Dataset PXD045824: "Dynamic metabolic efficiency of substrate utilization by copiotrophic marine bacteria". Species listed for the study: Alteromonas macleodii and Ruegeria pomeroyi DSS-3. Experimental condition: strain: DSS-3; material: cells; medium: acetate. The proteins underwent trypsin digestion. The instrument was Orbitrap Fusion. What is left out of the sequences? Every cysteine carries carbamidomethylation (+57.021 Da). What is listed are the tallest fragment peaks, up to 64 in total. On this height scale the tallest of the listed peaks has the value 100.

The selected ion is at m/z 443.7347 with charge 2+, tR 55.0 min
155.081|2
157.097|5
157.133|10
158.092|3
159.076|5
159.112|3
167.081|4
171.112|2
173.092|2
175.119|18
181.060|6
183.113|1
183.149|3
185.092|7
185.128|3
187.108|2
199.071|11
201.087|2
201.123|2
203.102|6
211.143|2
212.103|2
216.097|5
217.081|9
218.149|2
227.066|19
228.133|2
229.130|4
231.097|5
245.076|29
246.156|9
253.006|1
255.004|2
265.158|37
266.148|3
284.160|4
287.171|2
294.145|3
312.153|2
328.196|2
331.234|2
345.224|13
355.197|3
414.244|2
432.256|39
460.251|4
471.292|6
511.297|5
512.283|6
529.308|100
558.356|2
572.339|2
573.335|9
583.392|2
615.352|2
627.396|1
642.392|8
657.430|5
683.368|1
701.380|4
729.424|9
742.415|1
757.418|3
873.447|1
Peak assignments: 529.308: y5, 432.256: y4, 265.158: y5(2+), 245.076: b2, 227.066: b2-18, 175.119: y1, 345.224: y3, 217.081: a2, 246.156: y2, 642.392: y6, 185.092: int(PS), 512.283: y5-17, 157.097: int(PS-28), 511.297: y5-18, 167.081: int(PS-18), 229.130: y2-17, 284.160: int(PSV), 266.148: int(PSV-18), 158.092: y1-17, 757.418: y7, 183.149: int(LP-28), 355.197: int(PSVA), 159.112: int(SV-28), 211.143: int(LP), 187.108: int(SV), 171.112: int(VA), 328.196: y3-17, 414.244: y4-18
Plausible peptides:
1. EDLPSVAR (0.99)
Molecular formula: C37H63N11O14
Theoretical neutral mass: 885.4556 Da
Mass error: -0.8 ppm
Matched intensity: 73%
Bond coverage: 7 of 7
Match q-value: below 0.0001
From protein: AAA+ ATPase domain-containing protein (SPO2680, Q5LQ16)
Species: Ruegeria pomeroyi